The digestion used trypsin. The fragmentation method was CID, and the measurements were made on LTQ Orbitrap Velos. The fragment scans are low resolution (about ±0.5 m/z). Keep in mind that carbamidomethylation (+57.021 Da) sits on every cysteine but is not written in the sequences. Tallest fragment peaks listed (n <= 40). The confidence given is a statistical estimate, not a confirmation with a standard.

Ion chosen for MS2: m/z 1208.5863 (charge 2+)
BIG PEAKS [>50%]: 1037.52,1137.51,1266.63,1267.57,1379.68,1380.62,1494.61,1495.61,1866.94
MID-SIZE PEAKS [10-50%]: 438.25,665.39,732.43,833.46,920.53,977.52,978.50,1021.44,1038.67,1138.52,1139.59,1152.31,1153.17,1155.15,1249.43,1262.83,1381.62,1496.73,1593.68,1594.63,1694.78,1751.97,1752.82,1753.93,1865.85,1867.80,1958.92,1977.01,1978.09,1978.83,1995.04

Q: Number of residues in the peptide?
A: Length: 22 residues.

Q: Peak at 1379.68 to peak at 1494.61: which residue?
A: The gap comes to 114.93. The residue that fits is aspartate (D), residue mass 115.03.

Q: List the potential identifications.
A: IPLVQNGTVDLECGSTTNNVER (high, 99%)

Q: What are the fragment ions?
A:
b6: 665.39
y6: 732.43
y7: 833.46
y8: 920.53
y9: 977.52
y9 M+1: 978.50
b10: 1037.52
b10 M+1: 1038.67
y10: 1137.51
y10 M+1: 1138.52
y21 2+: 1152.31
b12-NH3: 1262.83
y11: 1266.63
y11 M+1: 1267.57
y12: 1379.68
y12 M+1: 1380.62
y13: 1494.61
y13 M+1: 1495.61
y14: 1593.68
y14 M+1: 1594.63
y15: 1694.78
y16: 1751.97
y16 M+1: 1752.82
y17: 1865.85